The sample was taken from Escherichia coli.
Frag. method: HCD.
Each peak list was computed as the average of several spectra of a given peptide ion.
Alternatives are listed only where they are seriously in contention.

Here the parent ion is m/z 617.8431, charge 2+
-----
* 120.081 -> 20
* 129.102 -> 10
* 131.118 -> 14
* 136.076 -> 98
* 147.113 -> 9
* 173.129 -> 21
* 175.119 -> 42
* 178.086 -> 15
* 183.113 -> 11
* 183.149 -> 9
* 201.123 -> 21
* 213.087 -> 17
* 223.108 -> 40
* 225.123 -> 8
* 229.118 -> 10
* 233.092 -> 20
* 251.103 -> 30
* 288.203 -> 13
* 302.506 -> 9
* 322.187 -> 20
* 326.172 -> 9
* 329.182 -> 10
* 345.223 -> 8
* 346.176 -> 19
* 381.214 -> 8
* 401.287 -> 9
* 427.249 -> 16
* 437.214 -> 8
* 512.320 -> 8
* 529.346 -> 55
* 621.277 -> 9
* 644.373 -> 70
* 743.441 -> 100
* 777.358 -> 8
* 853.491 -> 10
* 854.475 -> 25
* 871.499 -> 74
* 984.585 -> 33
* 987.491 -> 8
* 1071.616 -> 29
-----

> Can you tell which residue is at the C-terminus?
Arginine [R].

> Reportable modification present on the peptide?
No.

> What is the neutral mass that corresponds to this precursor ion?
The calculation (m/z − 1.00728) × 2 returns 1233.672 Da.

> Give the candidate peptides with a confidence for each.
YSLQVDQLLR
Match confidence: 99%

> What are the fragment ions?
136.076 -> imm Y; 173.129 -> internal-SL-CO; 175.119 -> y_1; 183.113 -> internal-SL-H2O; 201.123 -> internal-SL; 223.108 -> a_2; 233.092 -> b_2-H2O; 251.103 -> b_2; 288.203 -> y_2; 329.182 -> internal-SLQ; 346.176 -> b_3-H2O; 401.287 -> y_3; 427.249 -> y_7-H2O^2+; 512.320 -> y_4-NH3; 529.346 -> y_4; 644.373 -> y_5; 743.441 -> y_6; 853.491 -> y_7-H2O; 854.475 -> y_7-NH3; 871.499 -> y_7; 984.585 -> y_8; 1071.616 -> y_9

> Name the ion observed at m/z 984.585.
At m/z 984.585 the ion is y_8, which denotes the last 8 residues (LQVDQLLR), charge 1+.

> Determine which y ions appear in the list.
y1, y2, y3, y4, y5, y6, y7, y8 and y9.

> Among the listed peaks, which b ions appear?
b2.